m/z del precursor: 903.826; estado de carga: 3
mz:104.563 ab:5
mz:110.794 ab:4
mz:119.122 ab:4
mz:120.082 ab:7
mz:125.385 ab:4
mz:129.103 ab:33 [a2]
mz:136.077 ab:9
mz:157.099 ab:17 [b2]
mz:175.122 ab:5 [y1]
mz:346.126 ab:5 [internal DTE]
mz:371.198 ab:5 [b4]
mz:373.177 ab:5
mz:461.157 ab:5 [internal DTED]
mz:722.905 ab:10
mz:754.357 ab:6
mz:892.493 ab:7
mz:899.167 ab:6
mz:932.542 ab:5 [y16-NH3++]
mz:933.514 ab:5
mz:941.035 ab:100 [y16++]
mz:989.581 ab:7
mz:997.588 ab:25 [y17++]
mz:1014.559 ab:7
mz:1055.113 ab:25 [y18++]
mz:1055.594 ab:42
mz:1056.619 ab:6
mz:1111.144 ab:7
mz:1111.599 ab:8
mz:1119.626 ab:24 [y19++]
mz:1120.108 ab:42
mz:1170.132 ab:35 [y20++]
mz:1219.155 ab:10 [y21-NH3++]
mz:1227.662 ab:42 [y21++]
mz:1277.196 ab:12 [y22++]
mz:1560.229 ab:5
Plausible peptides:
- GVVDTEDLPLNISRETLQENVVLR	good, 90%
Elemental formula: C116H197N33O41
Monoisotopic mass: 2708.4345 Da
Matched intensity: 64%
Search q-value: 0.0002
Observed mass: 2708.456 Da
Order not fixed by the main ion series: G1-V2, P9-L23

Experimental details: Sample details: material: cells; genotype: wild type; treatment: electron donor: ethanol; dose: 20 mM; medium: sulfate basal medium with cobalt and vitamin B12; time: mid-exponential phase. For digestion, trypsin was used. The instrument in this experiment was Orbitrap Exploris 480; ions were fragmented by HCD.